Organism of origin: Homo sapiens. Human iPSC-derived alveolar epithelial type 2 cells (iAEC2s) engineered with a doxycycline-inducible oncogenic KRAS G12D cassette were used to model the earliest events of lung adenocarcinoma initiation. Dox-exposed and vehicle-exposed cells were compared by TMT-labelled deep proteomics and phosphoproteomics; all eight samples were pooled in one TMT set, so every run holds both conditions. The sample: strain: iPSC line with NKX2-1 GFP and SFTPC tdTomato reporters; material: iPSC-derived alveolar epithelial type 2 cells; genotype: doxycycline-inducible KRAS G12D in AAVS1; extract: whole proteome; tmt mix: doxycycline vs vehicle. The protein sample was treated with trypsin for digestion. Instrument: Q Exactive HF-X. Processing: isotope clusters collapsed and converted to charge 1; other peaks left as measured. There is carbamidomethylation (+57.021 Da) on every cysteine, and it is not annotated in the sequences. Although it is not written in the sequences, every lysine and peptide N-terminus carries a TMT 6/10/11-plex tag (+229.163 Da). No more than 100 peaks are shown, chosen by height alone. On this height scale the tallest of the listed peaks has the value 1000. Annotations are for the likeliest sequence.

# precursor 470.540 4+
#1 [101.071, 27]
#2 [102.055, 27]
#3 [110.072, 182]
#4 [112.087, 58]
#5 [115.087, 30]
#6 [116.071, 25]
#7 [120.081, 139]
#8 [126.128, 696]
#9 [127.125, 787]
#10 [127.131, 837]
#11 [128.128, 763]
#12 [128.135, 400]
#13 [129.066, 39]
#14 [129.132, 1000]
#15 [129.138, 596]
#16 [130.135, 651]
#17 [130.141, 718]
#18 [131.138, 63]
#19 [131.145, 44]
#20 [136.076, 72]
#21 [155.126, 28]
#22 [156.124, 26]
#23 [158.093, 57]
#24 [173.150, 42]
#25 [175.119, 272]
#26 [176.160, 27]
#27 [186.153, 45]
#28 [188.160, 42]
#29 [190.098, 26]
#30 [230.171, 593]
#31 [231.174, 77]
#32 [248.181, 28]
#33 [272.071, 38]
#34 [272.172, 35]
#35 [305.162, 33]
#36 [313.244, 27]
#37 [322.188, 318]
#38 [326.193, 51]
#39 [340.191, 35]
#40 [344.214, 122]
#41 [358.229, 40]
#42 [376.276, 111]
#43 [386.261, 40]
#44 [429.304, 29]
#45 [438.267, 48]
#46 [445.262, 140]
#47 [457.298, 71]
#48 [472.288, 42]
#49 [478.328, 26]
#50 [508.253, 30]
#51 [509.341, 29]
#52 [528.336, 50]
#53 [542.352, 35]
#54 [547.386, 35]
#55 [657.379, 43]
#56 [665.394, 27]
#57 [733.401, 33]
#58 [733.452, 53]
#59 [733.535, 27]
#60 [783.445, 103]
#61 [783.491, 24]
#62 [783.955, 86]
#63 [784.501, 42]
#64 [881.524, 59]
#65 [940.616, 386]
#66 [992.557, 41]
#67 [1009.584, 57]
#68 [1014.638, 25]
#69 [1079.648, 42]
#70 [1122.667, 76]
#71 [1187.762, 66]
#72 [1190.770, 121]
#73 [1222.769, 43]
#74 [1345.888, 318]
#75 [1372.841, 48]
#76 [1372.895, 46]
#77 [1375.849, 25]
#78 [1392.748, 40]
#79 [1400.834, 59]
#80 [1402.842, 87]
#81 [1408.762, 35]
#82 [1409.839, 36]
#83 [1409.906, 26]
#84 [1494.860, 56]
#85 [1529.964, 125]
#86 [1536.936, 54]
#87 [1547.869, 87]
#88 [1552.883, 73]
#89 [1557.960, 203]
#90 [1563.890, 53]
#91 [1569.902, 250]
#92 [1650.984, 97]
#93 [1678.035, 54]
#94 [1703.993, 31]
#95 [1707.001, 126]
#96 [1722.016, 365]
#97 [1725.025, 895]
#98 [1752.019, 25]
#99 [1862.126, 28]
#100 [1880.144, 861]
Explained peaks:
129.13  tag reporter
127.13  tag reporter
127.13  tag reporter
128.13  tag reporter
130.14  tag reporter
126.13  tag reporter
130.14  tag reporter
129.14  tag reporter
230.17  tag ion
128.14  tag reporter
322.19  y2
175.12  y1
1557.96  b8
120.08  Imm-F
1529.96  a8
344.21  b1
231.17  tag ion M+1
457.30  b2
131.14  tag reporter
112.09  Imm-R-NH3
158.09  y1-NH3
528.34  b3
131.15  tag reporter
657.38  b4
1222.77  y6
305.16  y2-NH3
508.25  y4
429.30  a2
102.06  Imm-E
1014.64  b5
Call: NLAEKKGEFR
Confidence: near certain, 99%
Matched intensity: 58%; Protein match: Zinc finger CCHC domain-containing protein 3 (ZCCHC3, Q9NUD5); Precursor neutral mass: 1878.131 Da; Stretches of unproven order: G7-E8